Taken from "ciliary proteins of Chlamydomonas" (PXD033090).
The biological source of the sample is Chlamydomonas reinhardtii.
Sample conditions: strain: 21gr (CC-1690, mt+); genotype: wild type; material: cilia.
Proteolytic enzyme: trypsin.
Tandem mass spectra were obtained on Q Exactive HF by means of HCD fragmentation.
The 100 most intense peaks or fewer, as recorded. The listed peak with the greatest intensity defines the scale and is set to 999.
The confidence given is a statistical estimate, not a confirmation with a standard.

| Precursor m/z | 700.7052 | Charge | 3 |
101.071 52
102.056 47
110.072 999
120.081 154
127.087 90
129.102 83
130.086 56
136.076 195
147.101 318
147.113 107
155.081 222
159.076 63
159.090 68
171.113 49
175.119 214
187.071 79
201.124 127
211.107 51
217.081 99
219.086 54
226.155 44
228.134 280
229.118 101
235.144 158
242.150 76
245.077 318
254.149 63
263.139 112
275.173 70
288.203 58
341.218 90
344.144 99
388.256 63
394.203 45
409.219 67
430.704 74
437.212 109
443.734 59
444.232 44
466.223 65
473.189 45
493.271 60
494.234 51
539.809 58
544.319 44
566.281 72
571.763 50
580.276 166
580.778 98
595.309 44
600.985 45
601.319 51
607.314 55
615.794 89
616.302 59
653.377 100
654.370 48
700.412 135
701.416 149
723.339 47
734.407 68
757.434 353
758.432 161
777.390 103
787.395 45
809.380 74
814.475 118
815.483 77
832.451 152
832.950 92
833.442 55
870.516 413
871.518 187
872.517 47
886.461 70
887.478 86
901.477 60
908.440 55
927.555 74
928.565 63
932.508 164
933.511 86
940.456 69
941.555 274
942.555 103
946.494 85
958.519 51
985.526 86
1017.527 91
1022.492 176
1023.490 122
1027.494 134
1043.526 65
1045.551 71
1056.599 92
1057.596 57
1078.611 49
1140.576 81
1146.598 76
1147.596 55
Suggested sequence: DALHGLSDVNHALGGVQAGLR
Match confidence: 0.99
Modified residues: none
Theoretical neutral mass: 2099.0872 Da
Cleavages seen: 14 of 20
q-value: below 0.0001
Protein's organism: Chlamydomonas reinhardtii
Order not shown by the fragments: D1-A2, S7-D8, G14-V16, Q17-G19
Ions assigned:
  101.071 Q immonium
  110.072 H immonium
  159.076 a2
  175.119 y1
  187.071 b2
  228.134 LGG internal
  242.150 ALG internal
  288.203 y2
  409.219 a4
  437.212 b4
  494.234 b5
  539.809 y11++
  544.319 y5
  571.763 b11-NH3++
  580.276 b11++
  580.778 b11++ 13C
  600.985 y18+++
  601.319 y18+++ 13C
  607.314 b6
  615.794 b12++
  757.434 y8
  758.432 y8 13C
  809.380 b8
  832.451 y17++
  832.950 y17++ 13C
  870.516 y9
  871.518 y9 13C
  872.517 y9 13C2
  908.440 b9
  941.555 y10
  942.555 y10 13C
  1022.492 b10
  1023.490 b10 13C
  1078.611 y11
Probably mixed in: YRPPC[Carbamidomethyl]LVVVASTNEQVLR (3+), giving b6 787.395, b7 886.461, y8 946.494, b8 985.526, y9 1017.527